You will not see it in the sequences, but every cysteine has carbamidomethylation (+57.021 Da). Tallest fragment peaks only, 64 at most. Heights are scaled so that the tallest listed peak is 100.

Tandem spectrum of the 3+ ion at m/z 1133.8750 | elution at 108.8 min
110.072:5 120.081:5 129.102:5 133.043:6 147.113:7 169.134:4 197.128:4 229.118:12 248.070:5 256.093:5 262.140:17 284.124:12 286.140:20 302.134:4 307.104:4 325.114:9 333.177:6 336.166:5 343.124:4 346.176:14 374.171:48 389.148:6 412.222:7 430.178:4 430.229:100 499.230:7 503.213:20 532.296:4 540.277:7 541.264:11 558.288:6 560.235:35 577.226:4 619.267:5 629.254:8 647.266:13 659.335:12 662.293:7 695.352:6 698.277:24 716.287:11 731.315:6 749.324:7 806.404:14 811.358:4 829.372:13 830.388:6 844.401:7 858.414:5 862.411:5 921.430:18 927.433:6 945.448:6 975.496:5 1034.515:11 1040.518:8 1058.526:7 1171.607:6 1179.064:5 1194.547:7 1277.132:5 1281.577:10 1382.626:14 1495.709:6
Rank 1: (pyro)-QYVEGSSIPVPTHYYSIITSCLDFTQPADK
Match confidence: very strong
PTMs: cyclisation to pyroglutamate on the N-terminus; Formula: C154H227N35O50S; Theoretical neutral mass: 3398.6017 Da; Mass error: +0.4 ppm; Intensity explained: 80%; Backbone bonds with an ion: 18 of 29; Species: Homo sapiens; Measured neutral mass: 3398.603 Da
Labelled peaks: 110.072 = imm H; 120.081 = imm F; 129.102 = y(1)-H2O+; 133.043 = imm C(cam); 147.113 = y(1)+; 169.134 = int. PV-CO; 197.128 = int. PV; 229.118 = int. VE; 248.070 = int. SC; 262.140 = y(2)+; 284.124 = int. PAD; 286.140 = int. VEG; 333.177 = y(3)+; 336.166 = int. PTH; 346.176 = a(3)+; 374.171 = b(3)+; 389.148 = int. CLD; 412.222 = y(4)-H2O+; 430.229 = y(4)+; 499.230 = int. PTHY; 503.213 = b(4)+; 540.277 = y(5)-H2O+; 541.264 = y(5)-NH3+; 558.288 = y(5)+; 560.235 = b(5)+; 619.267 = a(6)+; 629.254 = b(6)-H2O+; 647.266 = b(6)+; 659.335 = y(6)+; 662.293 = int. PTHYY; 695.352 = int. PVPTHY; 716.287 = b(7)-H2O+; 749.324 = int. PTHYYS; 806.404 = y(7)+; 829.372 = b(8)-H2O+; 921.430 = y(8)+; 1034.515 = y(9)+; 1179.064 = y(20)++; 1194.547 = y(10)+; 1281.577 = y(11)+; 1382.626 = y(12)+; 1495.709 = y(13)+

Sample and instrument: Sample organism: Homo sapiens. Sample conditions: material: cerebrospinal fluid; method: label-free nanoLC-MS/MS, Q Exactive DDA Top12. Fragmentation = HCD.